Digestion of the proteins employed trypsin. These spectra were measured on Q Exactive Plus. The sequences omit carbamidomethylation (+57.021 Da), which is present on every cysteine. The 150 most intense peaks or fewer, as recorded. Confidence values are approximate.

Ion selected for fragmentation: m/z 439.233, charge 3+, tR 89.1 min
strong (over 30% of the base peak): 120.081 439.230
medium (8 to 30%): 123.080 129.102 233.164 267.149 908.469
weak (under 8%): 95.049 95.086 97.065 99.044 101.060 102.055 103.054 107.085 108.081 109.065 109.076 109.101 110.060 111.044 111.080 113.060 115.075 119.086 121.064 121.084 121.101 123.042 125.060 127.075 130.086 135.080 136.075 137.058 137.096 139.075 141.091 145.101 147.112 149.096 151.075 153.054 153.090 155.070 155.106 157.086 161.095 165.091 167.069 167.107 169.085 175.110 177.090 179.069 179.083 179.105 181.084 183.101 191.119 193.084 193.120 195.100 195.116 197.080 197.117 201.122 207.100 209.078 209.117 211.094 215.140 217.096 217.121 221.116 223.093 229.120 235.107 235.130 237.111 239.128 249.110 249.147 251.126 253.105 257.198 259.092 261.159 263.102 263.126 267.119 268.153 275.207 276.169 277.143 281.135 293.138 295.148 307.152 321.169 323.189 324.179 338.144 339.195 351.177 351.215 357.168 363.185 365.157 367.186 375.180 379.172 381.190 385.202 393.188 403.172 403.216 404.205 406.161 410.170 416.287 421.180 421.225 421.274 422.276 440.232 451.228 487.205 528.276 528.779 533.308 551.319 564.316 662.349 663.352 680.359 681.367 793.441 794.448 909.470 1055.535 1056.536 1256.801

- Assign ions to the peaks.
  y1+ at 147.112, y2+ at 275.207, y3+ at 422.276, y4+ at 551.319, y5+ at 680.359, y6+ at 793.441, y7+ at 908.469, y8+ at 1055.535, y8++ at 528.276, b2+ at 261.159, y1-H2O+ at 129.102, y1-NH3+ at 130.086, y2-H2O+ at 257.198, y4-H2O+ at 533.308, y5-H2O+ at 662.349, a2+ at 233.164, internal EEF at 406.161, internal FFD at 410.170, internal DIEE at 487.205, imm E at 102.055, imm F at 120.081, imm F M+1 at 121.084, y8++ M+1 at 528.779, y5+ M+1 at 681.367, y6+ M+1 at 794.448, y7+ M+1 at 909.470, y8+ M+1 at 1056.536

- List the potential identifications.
  IFFDIEEFKK [probable, 90%]

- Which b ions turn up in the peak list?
  b2.

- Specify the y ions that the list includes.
  y1, y2, y3, y4, y5, y6, y7 and y8.

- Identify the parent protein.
  LINE-1 type transposase domain-containing protein 1 (L1td1, Q587J6), residues 757 to 766.